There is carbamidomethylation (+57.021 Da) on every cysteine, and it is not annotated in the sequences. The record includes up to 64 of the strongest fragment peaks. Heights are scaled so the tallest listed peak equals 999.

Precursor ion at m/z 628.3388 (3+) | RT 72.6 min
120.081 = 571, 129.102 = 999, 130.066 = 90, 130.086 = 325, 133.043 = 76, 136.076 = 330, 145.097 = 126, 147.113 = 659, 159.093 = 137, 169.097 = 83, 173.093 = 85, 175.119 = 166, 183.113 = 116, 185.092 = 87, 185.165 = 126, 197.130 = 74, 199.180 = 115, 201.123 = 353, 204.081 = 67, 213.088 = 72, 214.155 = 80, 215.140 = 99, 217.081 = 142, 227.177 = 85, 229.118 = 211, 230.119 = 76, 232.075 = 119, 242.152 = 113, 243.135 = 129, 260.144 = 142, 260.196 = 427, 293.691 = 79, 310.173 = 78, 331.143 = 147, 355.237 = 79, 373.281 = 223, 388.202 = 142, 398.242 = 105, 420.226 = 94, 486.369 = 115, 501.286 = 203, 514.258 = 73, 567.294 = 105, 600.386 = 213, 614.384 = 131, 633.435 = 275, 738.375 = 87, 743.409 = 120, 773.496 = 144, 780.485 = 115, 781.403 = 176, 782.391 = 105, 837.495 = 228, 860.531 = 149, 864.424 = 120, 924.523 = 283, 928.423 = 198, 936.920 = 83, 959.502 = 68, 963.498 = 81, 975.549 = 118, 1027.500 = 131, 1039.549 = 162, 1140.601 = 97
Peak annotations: {"imm. F": 120.081, "y1-H2O": 129.102, "y1-NH3": 130.086, "y1": 147.113, "b2": 260.144, "y2": 260.196, "QLL internal": 355.237, "y3": 373.281, "b3": 388.202, "y4": 486.369, "b4": 501.286, "y5": 633.435, "b6": 743.409, "y7-CH4SO": 773.496, "y7": 837.495, "y8-CH4SO": 860.531, "y8": 924.523, "b8": 959.502, "y9-CH4SO": 975.549, "y9": 1039.549, "y10": 1140.601}
Top hit: MKQLLETDSGM[Oxidation]FLILK
Assignment confidence: secure, 99%
Modified residues: oxidation on M11 | Chemical formula: C84H143N19O25S2 | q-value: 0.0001 | From protein: B30.2/SPRY domain-containing protein (si:ch211-14a17.10, A0A8P4GA14) | Protein positions: 136-151 | Taxon: Dicentrarchus labrax | Measured neutral mass: 1881.995 Da | Residues the ladder does not order: M1-K2, L5-E6, G10-M11

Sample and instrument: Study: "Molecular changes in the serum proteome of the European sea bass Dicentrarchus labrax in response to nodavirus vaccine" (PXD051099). Organism: Dicentrarchus labrax. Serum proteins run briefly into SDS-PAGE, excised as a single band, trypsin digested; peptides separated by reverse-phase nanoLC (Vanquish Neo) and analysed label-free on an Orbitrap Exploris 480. The sample: material: blood serum. Digestion: trypsin. Analysis was carried out on Orbitrap Exploris 480.